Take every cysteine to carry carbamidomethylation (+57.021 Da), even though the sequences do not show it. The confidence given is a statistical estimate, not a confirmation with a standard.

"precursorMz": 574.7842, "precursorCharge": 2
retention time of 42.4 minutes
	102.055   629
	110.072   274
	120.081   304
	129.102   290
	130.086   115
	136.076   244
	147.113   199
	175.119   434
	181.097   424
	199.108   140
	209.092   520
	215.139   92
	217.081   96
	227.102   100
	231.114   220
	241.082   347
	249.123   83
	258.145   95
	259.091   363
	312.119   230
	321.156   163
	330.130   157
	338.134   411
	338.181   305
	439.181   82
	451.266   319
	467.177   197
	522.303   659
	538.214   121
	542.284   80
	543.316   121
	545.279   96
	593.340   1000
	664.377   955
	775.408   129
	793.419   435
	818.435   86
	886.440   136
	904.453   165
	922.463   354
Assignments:
ion	m/z
y1 +R	175.119
y2 +Y	338.181
y3 +L	451.266
y4 +A	522.303
y5 +A	593.340
y6 +A	664.377
y7 +E	793.419
y8 +E	922.463
b2 +EP	227.102
y2-NH3	321.156
y7-H2O	775.408
y8-H2O	904.453
b2-H2O	209.092
b3-H2O	338.134
b4-H2O	467.177
b5-H2O	538.214
a1	102.055
a2	199.108
int EE-H2O	241.082
int EE	259.091
int EEA-H2O	312.119
int EEA	330.130
imm Y	136.076
Candidates:
1. EPEEAAALYR | confident, 99%
PTMs: none; Elemental formula: C50H77N13O18; Precursor mass error: +2.5 ppm; Matched intensity: 75%; Protein match: Acylamino-acid-releasing enzyme (APEH, P13798); Protein positions: 9-18; Measured neutral mass: 1147.554 Da; Peptide ends: one end was not made by the enzyme

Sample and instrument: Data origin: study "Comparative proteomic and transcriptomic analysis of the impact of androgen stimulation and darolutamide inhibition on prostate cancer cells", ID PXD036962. The sample was sourced from Homo sapiens. Experimental condition: strain: VCaP; material: prostate cancer cell line. Proteins were digested with trypsin. Peptides were fragmented with HCD and the spectra were recorded on Q Exactive Plus.